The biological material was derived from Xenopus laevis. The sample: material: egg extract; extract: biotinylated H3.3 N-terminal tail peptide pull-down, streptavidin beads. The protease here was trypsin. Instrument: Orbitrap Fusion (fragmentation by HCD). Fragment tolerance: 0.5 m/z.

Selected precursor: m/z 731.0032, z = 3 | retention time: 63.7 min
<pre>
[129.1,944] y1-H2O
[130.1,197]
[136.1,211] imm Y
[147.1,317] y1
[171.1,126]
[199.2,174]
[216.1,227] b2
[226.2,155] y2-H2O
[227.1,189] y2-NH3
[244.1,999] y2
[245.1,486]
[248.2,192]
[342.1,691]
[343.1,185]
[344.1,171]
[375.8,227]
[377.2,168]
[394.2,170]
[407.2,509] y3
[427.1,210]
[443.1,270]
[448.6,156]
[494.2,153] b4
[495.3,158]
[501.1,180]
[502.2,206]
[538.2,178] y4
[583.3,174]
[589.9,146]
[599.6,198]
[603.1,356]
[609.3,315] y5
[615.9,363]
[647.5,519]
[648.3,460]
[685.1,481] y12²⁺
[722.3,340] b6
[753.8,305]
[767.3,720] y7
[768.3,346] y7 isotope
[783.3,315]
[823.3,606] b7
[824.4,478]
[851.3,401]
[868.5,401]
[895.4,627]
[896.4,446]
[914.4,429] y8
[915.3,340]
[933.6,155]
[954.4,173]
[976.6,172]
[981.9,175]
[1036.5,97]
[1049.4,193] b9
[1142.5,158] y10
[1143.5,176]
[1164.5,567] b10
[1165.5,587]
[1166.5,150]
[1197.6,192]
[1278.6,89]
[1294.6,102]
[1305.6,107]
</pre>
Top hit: SKYDDITPEDIM(ox)SAAMYPK
Reliability: fairly high, 90%
Also possible: SKYDDITPEDIMSAAM(ox)YPK, very low, 5%
Same sequence; the site is what is uncertain.
Formula: C95H147N21O34S2 | Monoisotopic mass: 2189.9861 Da | Share of listed intensity explained: 41% | Bond coverage: 13 of 18 | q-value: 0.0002 | Protein match: Pyruvate carboxylase (LOC108715122, A0A1L8GCZ4) | Location: 996-1014 | Stretches of unproven order: S1-K2, Y3-D4, D5-I6, P8-E9, S13-A14